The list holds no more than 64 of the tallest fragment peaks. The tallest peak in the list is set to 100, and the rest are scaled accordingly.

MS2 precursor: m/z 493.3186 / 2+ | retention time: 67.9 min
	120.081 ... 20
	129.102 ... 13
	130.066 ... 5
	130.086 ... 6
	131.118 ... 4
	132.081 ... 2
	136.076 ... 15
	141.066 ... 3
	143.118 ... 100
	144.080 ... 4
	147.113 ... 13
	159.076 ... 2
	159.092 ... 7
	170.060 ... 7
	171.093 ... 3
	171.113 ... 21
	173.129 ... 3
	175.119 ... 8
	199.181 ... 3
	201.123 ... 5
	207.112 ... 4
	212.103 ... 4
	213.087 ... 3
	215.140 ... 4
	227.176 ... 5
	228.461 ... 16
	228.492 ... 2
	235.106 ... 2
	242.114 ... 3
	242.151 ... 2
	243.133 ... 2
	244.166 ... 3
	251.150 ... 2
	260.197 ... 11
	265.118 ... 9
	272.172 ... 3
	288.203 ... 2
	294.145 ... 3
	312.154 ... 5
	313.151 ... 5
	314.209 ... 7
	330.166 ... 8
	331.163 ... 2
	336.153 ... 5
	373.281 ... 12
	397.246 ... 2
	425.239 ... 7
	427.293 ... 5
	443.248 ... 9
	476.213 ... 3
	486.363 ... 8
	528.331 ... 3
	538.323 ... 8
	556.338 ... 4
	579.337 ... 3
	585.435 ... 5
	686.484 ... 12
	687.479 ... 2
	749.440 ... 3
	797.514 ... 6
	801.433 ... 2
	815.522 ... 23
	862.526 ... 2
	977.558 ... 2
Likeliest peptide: GIETVLLIK, 99%
Modified residues: none; Calculated mass: 984.6219 Da; Precursor error: +0.7 ppm; Matched intensity: 60%; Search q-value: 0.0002; Protein: Structural maintenance of chromosomes protein 6 (SMC6, Q96SB8); Protein positions: 607-615; Species: Homo sapiens; Neutral mass: 984.623 Da
Fragment assignments:
143.12: a2
815.52: y7
171.11: b2
129.10: y1-H2O
147.11: y1
686.48: y6
373.28: y3
260.20: y2
443.25: internal IETV
486.36: y4
330.17: internal ETV
314.21: internal TVL
797.51: y7-H2O
130.09: y1-NH3
312.15: internal ETV-H2O
585.44: y5
201.12: internal TV
427.29: internal TVLL
227.18: internal LL
215.14: internal IE-CO
199.18: internal LL-CO
173.13: internal TV-CO
243.13: internal IE

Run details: The sample analysed here came from Homo sapiens. Pull-down of endogenously NeonGreen-tagged DNA polymerase theta (Polθ) from nuclear extracts of HEK-293T knock-in cells to identify its binding partners, compared with the same beads incubated in extracts of untagged parental HEK cells. The study addresses how Polθ repairs DNA double-strand breaks in mitosis and interacts with homologous recombination proteins; three independent experiments were analysed. Conditions of this sample: strain: HEK-293T; material: nuclear extract; extract: mNeonGreen-Trap immunoprecipitation. Protein cleavage by trypsin. Precursors were fragmented using HCD; instrument: Orbitrap Exploris 480.